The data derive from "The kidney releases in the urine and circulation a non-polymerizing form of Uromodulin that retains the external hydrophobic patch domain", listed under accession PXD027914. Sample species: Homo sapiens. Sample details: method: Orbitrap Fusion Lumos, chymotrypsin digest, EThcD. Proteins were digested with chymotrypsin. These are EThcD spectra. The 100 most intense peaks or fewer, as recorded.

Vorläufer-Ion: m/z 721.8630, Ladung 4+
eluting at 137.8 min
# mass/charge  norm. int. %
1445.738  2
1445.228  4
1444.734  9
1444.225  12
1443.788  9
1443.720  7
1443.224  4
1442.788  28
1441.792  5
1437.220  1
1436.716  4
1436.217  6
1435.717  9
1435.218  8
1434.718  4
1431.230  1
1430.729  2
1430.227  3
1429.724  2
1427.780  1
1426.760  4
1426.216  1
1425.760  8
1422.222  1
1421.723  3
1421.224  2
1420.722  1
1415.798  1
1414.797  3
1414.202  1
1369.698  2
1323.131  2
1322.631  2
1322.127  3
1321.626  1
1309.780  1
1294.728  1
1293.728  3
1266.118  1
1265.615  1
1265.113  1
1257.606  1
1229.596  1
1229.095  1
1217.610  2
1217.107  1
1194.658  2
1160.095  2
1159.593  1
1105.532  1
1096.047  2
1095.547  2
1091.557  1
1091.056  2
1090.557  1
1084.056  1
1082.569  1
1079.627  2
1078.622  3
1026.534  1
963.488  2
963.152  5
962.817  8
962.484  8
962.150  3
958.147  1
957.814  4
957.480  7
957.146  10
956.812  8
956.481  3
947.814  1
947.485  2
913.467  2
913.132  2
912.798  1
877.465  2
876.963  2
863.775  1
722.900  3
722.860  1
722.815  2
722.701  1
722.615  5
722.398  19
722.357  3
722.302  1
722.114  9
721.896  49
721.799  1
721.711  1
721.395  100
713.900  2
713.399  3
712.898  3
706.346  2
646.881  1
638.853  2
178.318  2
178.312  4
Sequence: IIEGM[+15.9949]EEAGSVALEELVEKEKDRFF 99%
Modifications: oxidation on M5
Molecular formula: C127H202N30O44S
Backbone bonds with an ion: 9 of 24
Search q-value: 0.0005
Source protein: Beta-Ala-His dipeptidase (CNDP1, Q96KN2)
Protein positions: 194-218
Measured neutral mass: 2883.423 Da
Order not fixed by the main ion series: G4-E6, E7-V11, A12-E20
Assigned peaks: 962.484 is precursor(3+) M+1, 962.817 is precursor(3+) M+2, 963.152 is precursor(3+) M+3, 962.150 is precursor(3+), 1322.127 is z23(2+) M+1, 1322.631 is z23(2+) M+2, 913.132 is c24(3+) M+1, 1096.047 is c20(2+) M+1, 876.963 is y14(2+), 877.465 is y14(2+) M+1, 1091.056 is z19(2+) M+1, 1323.131 is z23(2+) M+3, 1095.547 is c20(2+), 913.467 is c24(3+) M+2, 706.346 is c6, 1217.610 is c22(2+) M+1, 1160.095 is c21(2+) M+1, 1265.113 is y22(2+), 1091.557 is z19(2+) M+2, 1265.615 is y22(2+) M+1, 912.798 is c24(3+), 1090.557 is z19(2+), 1159.593 is c21(2+), 1321.626 is z23(2+), 1266.118 is y22(2+) M+2, 1217.107 is c22(2+), 863.775 is c23(3+)